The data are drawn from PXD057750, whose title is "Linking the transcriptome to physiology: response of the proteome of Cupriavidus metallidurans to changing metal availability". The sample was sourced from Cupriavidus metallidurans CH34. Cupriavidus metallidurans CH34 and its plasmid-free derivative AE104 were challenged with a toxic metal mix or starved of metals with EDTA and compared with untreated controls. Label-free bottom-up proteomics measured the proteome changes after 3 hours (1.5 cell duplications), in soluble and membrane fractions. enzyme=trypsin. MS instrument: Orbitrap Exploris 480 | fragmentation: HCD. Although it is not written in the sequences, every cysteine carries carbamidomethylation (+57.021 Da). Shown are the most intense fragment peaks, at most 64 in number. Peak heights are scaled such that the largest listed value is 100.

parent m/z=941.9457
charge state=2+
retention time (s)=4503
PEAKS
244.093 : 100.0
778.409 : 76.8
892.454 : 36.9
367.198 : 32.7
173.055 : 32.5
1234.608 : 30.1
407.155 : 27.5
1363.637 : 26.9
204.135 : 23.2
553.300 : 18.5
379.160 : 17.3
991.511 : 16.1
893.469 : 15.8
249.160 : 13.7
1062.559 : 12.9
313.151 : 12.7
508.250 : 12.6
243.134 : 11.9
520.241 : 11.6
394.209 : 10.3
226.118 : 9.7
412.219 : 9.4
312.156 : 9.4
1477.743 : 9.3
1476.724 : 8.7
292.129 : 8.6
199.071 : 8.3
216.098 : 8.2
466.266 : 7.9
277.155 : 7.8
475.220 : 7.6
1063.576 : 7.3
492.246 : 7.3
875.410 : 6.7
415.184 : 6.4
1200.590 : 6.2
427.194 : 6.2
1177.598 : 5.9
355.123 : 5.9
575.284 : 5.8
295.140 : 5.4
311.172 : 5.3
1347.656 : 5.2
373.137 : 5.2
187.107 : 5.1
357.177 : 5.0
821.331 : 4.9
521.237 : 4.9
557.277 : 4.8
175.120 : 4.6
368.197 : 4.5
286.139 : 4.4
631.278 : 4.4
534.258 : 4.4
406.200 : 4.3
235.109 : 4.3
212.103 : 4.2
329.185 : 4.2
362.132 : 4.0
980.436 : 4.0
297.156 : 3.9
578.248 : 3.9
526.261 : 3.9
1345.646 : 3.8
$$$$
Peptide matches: {"DGAYLEGDAVNPQSVYGK": "almost certain, 99%"}
Chemical formula: C82H123N21O30
Monoisotopic mass: 1881.8745 Da
Error: +1.3 ppm
Protein: dTDP-4-dehydrorhamnose reductase (rfbD, Q1LJR9)
Protein's organism: Cupriavidus metallidurans
Observed mass: 1881.877 Da
Stretches of unproven order: D1-G2, P12-Q13, G17-K18
Explained peaks: 244.093 b3, 778.409 y7, 892.454 y8, 367.198 y3, 173.055 b2, 1234.608 y12, 407.155 b4, 1363.637 y13, 204.135 y2, 553.300 y5, 379.160 a4, 991.511 y9, 249.160 int(YL-CO), 1062.559 y10, 313.151 int(PQS), 243.134 int(LE), 520.241 b5, 226.118 int(PQ), 412.219 int(PQSV), 1476.724 y14, 292.129 int(GAY), 216.098 a3, 466.266 y4, 277.155 int(YL), 492.246 a5, 415.184 int(LEGD), 427.194 int(NPQS), 1177.598 y11, 575.284 int(PQSVY), 295.140 int(PQS-H2O), 311.172 int(VNP), 373.137 int(EGDA), 187.107 y2-NH3, 821.331 b8, 286.139 int(DAV), 631.278 b6-H2O, 406.200 int(YLE), 235.109 int(AY), 212.103 int(NP), 1345.646 y13-H2O